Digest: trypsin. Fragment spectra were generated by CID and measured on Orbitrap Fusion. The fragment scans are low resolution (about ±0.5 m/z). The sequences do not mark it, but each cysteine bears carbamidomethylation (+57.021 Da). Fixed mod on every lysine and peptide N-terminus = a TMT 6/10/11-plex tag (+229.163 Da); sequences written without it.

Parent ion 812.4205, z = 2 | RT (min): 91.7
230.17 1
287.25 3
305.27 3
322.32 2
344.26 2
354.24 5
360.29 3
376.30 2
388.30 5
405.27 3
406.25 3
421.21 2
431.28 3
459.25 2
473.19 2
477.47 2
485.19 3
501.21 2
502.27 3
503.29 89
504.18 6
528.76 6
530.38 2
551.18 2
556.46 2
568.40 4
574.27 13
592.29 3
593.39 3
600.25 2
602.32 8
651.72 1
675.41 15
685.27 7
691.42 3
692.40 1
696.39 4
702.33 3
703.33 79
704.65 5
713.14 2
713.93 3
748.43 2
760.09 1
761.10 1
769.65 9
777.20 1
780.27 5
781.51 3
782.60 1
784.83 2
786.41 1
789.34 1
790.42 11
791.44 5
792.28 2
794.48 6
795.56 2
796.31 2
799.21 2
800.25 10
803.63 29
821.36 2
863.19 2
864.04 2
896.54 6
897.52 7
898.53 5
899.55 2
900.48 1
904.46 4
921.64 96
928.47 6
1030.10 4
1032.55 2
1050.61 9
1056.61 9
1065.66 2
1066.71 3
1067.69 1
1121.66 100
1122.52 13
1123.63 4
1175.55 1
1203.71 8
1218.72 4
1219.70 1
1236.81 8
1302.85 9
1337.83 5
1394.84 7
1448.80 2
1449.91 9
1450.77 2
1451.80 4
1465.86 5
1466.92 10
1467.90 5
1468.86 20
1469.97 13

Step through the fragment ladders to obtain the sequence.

Since the precursor at m/z 812.4205 has charge 2+, its neutral mass is 1622.826 Da.

y series (read from the C-terminus; start 19.018, water plus a proton):
y ion 421.21: +402.19 = unidentified residues
y ion 568.40: +147.19 = F
y ion 696.39: +127.99 = Q
y ion 921.64: +225.25 = perhaps P + Q (order unknown)
y ion 1050.61: +128.97 = E
y ion 1121.66: +71.05 = A
y ion 1236.81: +115.15 = D
y ion 1337.83: +101.02 = T
Taking the last y ion from MH+ leaves 286.00 = G with the terminal +229.16

The b ladder begins at 1.007 (a proton) and is read from the N-terminus:
b1 287.25: +286.24 = G with the terminal +229.16
b2 388.30: +101.05 = T
b3 503.29: +114.99 = D
b4 574.27: +70.98 = A
b5 703.33: +129.06 = E
b6 800.25: +96.92 = P
b7 928.47: +128.22 = Q
b8 1056.61: +128.14 = Q
b9 1203.71: +147.10 = F
b10 1302.85: +99.14 = V
b11 1449.91: +147.06 = F
From: last b ion; to: whole peptide (MH+ - H2O); difference: 155.91 = R

The peptide matched here is GTDAEPQQFVFR; its mass is calculated as 1622.826 Da.

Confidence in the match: 99%
Explained peaks: 287.25 b(1) | 305.27 y(2)-NH3 | 360.29 a(2) | 388.30 b(2) | 421.21 y(3) | 485.19 b(3)-H2O | 503.29 b(3) | 504.18 b(3) 13C | 556.46 b(4)-H2O | 568.40 y(4) | 574.27 b(4) | 675.41 a(5) | 685.27 b(5)-H2O | 696.39 y(5) | 703.33 b(5) | 800.25 b(6) | 803.63 precursor-H2O²⁺ | 904.46 y(7)-NH3 | 921.64 y(7) | 928.47 b(7) | 1050.61 y(8) | 1056.61 b(8) | 1121.66 y(9) | 1122.52 y(9) 13C | 1203.71 b(9) | 1218.72 y(10)-H2O | 1236.81 y(10) | 1302.85 b(10) | 1337.83 y(11) | 1449.91 b(11) | 1450.77 b(11) 13C